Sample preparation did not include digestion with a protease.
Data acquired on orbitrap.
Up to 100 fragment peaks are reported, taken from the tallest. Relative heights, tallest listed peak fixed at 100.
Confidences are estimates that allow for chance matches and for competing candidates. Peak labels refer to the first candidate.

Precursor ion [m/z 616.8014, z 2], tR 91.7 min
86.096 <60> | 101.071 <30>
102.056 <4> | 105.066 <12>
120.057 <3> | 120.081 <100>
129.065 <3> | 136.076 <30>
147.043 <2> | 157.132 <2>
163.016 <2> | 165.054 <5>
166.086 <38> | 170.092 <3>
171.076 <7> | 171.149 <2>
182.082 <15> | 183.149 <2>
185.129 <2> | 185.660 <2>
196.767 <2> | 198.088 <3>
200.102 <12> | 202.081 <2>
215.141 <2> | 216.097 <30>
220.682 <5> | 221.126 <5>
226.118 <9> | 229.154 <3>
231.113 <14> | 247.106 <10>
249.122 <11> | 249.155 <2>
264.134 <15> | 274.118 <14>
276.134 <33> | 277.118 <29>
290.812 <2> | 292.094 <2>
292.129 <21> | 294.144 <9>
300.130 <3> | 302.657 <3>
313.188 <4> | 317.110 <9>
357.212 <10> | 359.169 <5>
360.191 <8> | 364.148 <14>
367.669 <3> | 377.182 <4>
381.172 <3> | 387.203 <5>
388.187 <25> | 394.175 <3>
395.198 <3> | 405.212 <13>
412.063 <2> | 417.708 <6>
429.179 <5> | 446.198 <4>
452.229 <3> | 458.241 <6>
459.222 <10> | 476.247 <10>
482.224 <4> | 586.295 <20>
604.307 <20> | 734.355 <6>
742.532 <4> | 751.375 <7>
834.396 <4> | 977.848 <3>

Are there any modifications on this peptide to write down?
No.

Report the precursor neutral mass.
1231.588 Da. Working: subtract the proton mass 1.00728 from the m/z, then multiply by 2.

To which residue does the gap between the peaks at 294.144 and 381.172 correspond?
Gap 87.028: serine (S), residue mass 87.032.

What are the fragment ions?
166.086: y1 +F | 294.144: y2 +Q | 381.172: y3 +S | 482.224: y4 +T | 292.129: b2 +QY | 405.212: b3 +I | 476.247: b4 +A | 604.307: b5 +Q | 751.375: b6 +F | 276.134: y2-H2O | 277.118: y2-NH3 | 364.148: y3-NH3 | 274.118: b2-H2O | 387.203: b3-H2O | 388.187: b3-NH3 | 458.241: b4-H2O | 459.222: b4-NH3 | 586.295: b5-H2O | 734.355: b6-NH3 | 101.071: a1 | 264.134: a2 | 157.132: IA-CO internal | 185.129: IA internal | 198.088: SQ-H2O internal | 200.102: AQ internal | 216.097: SQ internal | 221.126: FT-CO internal | 231.113: FT-H2O internal | 249.122: FT internal | 313.188: IAQ internal | 359.169: QFT-H2O internal | 377.182: QFT internal | 86.096: immonium L/I | 120.081: immonium F | 136.076: immonium Y

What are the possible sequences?
#1 QYIAQFTSQF (confidence 99%)

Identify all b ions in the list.
b2, b3, b4, b5 and b6.

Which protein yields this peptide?
Melanoma antigen preferentially expressed in tumors (PRAME, P78395), residues 283 to 292.

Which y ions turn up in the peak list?
y1, y2, y3 and y4.

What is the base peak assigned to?
The peak at m/z 120.081 is assigned to immonium F, which represents the immonium ion of phenylalanine.